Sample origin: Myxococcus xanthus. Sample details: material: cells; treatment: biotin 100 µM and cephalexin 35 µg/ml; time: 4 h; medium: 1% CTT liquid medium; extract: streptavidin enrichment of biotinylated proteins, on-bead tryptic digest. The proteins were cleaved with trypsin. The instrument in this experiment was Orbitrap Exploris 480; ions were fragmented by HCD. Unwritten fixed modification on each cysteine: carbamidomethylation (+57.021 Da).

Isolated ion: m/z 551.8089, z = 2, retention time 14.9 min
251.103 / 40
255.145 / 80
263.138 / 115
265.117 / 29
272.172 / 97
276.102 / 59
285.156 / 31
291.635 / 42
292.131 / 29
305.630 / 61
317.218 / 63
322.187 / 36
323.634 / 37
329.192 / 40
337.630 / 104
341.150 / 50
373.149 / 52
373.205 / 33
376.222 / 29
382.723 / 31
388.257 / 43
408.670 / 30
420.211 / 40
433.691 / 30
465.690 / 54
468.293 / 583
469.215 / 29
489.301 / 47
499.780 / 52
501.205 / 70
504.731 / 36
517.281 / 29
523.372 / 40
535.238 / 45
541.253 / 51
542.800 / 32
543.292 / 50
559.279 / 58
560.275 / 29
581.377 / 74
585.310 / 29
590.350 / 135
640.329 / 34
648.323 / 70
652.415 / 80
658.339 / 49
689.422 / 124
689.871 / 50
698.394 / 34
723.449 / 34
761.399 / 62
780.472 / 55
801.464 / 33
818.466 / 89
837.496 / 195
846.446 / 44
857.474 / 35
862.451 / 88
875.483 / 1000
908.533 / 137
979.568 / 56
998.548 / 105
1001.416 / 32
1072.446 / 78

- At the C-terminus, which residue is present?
  Lysine, i.e. K.

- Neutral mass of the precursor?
  The neutral mass is 1101.603 Da, from (m/z − 1.00728) × 2.

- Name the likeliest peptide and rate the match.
  NIGEVTTAVAK, probability 0.99

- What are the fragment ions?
  y3 (317.218), y4 (388.257), y5 (489.301), y6 (590.350), y7 (689.422), y8 (818.466), y9 (875.483), b3 (285.156), y9-H2O (857.474), parent-H2O²⁺ (542.800), parent-NH3²⁺ (543.292), internal VTTA (373.205)
Likely also present: M[+15.9949]QSSSHAAGGAALPVPR (3+), giving y2 (272.172), b2 (276.102), y4 (468.293), y5 (581.377), y6 (652.415), y7 (723.449), y8 (780.472), y9 (837.496), y10 (908.533), y11 (979.568), b11 (1001.416), b12 (1072.446)